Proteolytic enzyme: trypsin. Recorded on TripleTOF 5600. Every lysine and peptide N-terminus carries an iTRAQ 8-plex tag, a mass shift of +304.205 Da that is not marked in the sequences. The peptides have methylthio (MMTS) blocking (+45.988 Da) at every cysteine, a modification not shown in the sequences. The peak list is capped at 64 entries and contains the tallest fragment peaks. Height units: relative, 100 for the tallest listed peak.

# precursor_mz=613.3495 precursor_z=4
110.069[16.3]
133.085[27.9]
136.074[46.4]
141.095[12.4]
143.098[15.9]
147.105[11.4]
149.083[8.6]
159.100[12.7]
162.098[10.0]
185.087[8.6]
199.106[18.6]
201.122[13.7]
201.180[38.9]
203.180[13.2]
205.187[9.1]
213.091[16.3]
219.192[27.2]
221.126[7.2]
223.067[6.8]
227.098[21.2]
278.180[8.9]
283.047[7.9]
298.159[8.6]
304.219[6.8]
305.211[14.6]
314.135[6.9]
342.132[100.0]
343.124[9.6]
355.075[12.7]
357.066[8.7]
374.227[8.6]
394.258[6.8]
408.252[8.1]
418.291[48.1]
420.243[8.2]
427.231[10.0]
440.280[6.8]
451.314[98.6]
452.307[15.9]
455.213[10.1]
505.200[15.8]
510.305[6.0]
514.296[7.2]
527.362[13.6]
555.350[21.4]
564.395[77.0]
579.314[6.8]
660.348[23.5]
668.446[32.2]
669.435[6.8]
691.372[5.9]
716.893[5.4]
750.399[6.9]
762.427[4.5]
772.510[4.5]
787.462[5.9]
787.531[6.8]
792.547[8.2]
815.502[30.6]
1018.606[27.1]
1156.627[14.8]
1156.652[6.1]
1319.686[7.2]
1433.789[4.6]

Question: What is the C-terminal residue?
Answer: That is lysine (K).

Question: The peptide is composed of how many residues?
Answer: 15 residues in total.

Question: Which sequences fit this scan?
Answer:
1. LHLFPDEYIPEDILK - very strong

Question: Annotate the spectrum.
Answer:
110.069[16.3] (H immonium)
133.085[27.9] (?)
136.074[46.4] (Y immonium)
141.095[12.4] (?)
143.098[15.9] (?)
147.105[11.4] (?)
149.083[8.6] (?)
159.100[12.7] (?)
162.098[10.0] (?)
185.087[8.6] (?)
199.106[18.6] (?)
201.122[13.7] (?)
201.180[38.9] (?)
203.180[13.2] (?)
205.187[9.1] (?)
213.091[16.3] (?)
219.192[27.2] (?)
221.126[7.2] (?)
223.067[6.8] (?)
227.098[21.2] (?)
278.180[8.9] (b2++)
283.047[7.9] (?)
298.159[8.6] (?)
304.219[6.8] (?)
305.211[14.6] (cleaved tag)
314.135[6.9] (?)
342.132[100.0] (?)
343.124[9.6] (?)
355.075[12.7] (?)
357.066[8.7] (?)
374.227[8.6] (?)
394.258[6.8] (?)
408.252[8.1] (b4++)
418.291[48.1] (b1+)
420.243[8.2] (?)
427.231[10.0] (?)
440.280[6.8] (?)
451.314[98.6] (y1+)
452.307[15.9] (?)
455.213[10.1] (int(IPED))
505.200[15.8] (?)
510.305[6.0] (?)
514.296[7.2] (b6++)
527.362[13.6] (a2+)
555.350[21.4] (b2+)
564.395[77.0] (y2+)
579.314[6.8] (?)
660.348[23.5] (b8++)
668.446[32.2] (b3+)
669.435[6.8] (?)
691.372[5.9] (?)
716.893[5.4] (b9++)
750.399[6.9] (?)
762.427[4.5] (?)
772.510[4.5] (?)
787.462[5.9] (?)
787.531[6.8] (?)
792.547[8.2] (?)
815.502[30.6] (b4+)
1018.606[27.1] (y6+)
1156.627[14.8] (b7+)
1156.652[6.1] (?)
1319.686[7.2] (b8+)
1433.789[4.6] (?)

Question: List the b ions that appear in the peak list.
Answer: b1, b2, b3, b4, b6, b7, b8 and b9.

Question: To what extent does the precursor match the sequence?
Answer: The calculated value is m/z 613.3502, and the resulting error is -1.2 ppm.